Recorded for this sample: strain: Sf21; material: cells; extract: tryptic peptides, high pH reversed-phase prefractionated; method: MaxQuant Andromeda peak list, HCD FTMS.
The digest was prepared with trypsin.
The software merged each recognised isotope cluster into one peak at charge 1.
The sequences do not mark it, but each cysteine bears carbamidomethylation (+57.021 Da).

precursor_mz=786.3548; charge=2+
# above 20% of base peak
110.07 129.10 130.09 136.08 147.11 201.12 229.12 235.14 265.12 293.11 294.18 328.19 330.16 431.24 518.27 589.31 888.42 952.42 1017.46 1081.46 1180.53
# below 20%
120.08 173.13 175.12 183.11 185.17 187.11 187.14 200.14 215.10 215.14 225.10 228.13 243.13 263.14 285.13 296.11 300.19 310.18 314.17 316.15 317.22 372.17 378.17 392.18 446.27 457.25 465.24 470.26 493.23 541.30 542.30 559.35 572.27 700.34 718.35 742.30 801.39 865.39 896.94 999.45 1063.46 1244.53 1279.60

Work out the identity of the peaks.
110.07 is immonium H, 120.08 is immonium F, 129.10 is y1-18, 130.09 is y1-17, 136.08 is immonium Y, 147.11 is y1, 187.11 is int(DV-28), 201.12 is a2, 215.10 is int(DV), 225.10 is int(SH), 229.12 is b2, 235.14 is int(VY-28), 263.14 is int(VY), 265.12 is int(YE-28), 285.13 is int(HF), 293.11 is int(YE), 294.18 is y2, 300.19 is a3, 310.18 is b3-18, 328.19 is b3, 372.17 is int(SHF), 378.17 is int(DVY), 392.18 is int(VYE), 431.24 is y3, 518.27 is y4, 589.31 is y5, 700.34 is y6-18, 718.35 is y6, 801.39 is y7-64, 865.39 is y7, 888.42 is y8-64, 952.42 is y8, 1017.46 is y9-64, 1063.46 is y9-18, 1081.46 is y9, 1180.53 is y10-64, 1244.53 is y10, 1279.60 is y11-64

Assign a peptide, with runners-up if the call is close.
1. LDVYESM(+15.99)EASHFK (confident)